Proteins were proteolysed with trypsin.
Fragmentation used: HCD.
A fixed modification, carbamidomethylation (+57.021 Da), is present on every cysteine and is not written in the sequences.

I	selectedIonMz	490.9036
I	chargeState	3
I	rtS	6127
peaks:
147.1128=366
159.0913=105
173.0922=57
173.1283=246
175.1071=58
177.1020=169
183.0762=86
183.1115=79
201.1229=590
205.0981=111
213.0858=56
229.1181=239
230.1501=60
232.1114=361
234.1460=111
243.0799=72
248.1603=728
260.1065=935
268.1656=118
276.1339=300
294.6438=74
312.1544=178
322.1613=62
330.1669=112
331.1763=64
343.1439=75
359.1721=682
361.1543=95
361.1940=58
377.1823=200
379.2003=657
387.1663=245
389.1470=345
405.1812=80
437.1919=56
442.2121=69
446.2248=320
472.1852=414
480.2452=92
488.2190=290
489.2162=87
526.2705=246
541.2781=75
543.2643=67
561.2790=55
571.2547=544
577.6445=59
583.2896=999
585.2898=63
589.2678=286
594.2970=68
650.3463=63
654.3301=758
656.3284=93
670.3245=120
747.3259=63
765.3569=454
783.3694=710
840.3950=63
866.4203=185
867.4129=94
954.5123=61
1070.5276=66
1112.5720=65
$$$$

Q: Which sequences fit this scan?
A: VCVETVEAGFMTK
Est. probability: 0.99

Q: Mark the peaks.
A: y5 at 583.2896, b2 at 260.1065, y6 at 654.3301, y2 at 248.1603, y7 at 783.3694, b3 at 359.1721, y3 at 379.2003, int. TV at 201.1229, b5-18 at 571.2547, y7-18 at 765.3569, y1 at 147.1128, a2 at 232.1114, int. CVE at 389.1470, int. AGF at 276.1339, b4 at 488.2190, b5 at 589.2678, int. TV-28 at 173.1283, y4 at 526.2705, int. VE at 229.1181, int. VET-18 at 312.1544, int. GF-28 at 177.1020, b6-18 at 670.3245, int. VET at 330.1669, int. GF at 205.0981, int. TV-18 at 183.1115, a3 at 331.1763, y2-18 at 230.1501, y3-18 at 361.1940